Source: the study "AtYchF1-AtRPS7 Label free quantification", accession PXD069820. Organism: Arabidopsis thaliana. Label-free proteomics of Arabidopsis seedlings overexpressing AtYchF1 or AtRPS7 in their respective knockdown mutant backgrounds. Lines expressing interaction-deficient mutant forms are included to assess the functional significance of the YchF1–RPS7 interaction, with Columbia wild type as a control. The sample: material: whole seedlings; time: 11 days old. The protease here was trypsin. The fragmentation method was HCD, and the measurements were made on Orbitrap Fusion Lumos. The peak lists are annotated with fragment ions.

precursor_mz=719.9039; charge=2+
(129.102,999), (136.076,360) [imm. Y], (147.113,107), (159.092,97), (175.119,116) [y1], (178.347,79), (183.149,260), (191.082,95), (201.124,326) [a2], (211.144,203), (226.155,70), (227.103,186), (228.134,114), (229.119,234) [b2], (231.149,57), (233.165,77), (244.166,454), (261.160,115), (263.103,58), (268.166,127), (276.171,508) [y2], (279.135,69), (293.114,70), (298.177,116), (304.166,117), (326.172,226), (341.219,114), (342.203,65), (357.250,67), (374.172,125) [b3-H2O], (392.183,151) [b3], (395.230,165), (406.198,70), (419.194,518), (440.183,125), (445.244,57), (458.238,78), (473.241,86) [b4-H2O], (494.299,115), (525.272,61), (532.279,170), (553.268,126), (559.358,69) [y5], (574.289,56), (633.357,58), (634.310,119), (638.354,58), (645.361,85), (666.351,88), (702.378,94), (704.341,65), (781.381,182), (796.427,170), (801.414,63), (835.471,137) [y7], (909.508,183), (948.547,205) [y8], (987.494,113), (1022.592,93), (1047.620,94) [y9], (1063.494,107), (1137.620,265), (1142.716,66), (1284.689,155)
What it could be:
1) DLYVIFEGLITR (99%)
Modifications: none | Chemical formula: C68H107N15O19 | Theoretical neutral mass: 1437.7868 Da | Matched intensity: 24% | Bonds covered: 7 of 11 | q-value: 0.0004 | Observed mass: 1437.793 Da | Order taken from the database: D1-L2, F6-E7, G8-I10